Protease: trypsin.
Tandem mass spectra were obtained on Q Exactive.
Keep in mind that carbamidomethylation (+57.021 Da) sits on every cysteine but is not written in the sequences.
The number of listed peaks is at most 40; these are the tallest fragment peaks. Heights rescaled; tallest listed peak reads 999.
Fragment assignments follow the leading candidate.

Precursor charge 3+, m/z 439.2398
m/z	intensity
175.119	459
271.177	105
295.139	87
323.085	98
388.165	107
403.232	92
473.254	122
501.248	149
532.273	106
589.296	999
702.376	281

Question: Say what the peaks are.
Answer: {"175.119": "y1", "403.232": "y3", "473.254": "a6", "501.248": "b6", "532.273": "y4", "589.296": "y5", "702.376": "y6"}

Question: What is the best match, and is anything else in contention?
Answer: AGGIMAILGELDR (99%)

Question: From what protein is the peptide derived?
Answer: Dihydroxy-acid dehydratase (ilvD, A1B673), residues 330 to 342.

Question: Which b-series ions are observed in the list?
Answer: b6.